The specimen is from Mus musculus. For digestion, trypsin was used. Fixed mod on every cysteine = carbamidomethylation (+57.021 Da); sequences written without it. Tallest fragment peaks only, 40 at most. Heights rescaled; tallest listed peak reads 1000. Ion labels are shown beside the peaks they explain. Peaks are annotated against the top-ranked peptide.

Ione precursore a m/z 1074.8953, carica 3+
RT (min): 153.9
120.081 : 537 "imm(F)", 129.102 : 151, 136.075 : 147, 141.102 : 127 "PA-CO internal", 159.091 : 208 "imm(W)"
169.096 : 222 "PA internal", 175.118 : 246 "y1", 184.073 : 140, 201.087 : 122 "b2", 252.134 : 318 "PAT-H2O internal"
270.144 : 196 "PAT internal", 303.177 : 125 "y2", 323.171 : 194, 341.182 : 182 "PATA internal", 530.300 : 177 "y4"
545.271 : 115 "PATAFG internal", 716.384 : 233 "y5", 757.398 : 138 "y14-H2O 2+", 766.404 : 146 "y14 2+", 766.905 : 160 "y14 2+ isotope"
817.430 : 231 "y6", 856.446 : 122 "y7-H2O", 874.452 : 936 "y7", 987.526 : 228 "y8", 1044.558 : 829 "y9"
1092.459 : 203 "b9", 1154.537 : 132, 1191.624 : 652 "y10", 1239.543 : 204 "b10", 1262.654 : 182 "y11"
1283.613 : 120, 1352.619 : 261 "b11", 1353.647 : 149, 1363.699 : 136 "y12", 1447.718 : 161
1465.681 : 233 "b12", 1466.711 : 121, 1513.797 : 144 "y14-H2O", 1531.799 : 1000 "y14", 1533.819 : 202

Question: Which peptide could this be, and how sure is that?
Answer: {"AEDDSFLQWFLLLIPATAFGLGTWQVQR": "confident, 99%"}

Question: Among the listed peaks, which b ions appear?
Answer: b2, b9, b10, b11 and b12.

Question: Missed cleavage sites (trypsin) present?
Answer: None were missed.

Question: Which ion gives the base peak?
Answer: That peak, m/z 1531.799, is y14: the last 14 residues (PATAFGLGTWQVQR), charge 1+.

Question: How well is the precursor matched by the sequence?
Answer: With a calculated m/z of 1074.8923, the error comes to +2.8 ppm.